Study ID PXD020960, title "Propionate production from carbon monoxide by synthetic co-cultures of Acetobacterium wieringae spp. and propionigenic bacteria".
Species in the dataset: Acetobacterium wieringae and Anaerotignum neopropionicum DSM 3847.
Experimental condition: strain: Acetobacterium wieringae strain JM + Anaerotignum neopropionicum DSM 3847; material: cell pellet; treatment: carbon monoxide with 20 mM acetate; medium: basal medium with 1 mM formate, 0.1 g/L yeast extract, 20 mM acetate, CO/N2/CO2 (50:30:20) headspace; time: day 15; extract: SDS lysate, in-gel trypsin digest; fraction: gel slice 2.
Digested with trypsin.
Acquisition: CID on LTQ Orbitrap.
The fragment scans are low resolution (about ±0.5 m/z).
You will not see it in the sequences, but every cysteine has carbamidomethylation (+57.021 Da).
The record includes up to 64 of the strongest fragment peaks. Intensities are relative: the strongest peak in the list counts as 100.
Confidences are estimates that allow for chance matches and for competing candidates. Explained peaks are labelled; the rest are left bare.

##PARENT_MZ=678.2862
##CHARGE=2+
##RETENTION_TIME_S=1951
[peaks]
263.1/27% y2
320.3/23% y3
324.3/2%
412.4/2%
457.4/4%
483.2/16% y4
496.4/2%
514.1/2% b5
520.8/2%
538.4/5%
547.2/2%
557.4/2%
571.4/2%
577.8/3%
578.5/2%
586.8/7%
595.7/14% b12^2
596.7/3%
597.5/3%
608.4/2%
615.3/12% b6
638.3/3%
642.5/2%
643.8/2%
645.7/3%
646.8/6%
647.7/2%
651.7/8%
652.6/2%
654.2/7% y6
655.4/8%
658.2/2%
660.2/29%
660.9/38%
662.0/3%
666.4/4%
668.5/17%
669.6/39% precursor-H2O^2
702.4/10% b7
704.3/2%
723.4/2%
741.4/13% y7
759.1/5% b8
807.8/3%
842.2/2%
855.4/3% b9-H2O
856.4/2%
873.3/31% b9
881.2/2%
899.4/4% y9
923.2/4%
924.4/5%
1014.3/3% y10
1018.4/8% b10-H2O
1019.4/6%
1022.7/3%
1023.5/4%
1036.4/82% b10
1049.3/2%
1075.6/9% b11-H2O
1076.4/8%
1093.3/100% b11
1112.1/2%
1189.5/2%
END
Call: HGFDGTSGNYGPF, probability 0.99
Modifications: none
Elemental formula: C61H78N16O20
Bonds covered: 10 of 12
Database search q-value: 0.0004
Specificity: one end was not made by the enzyme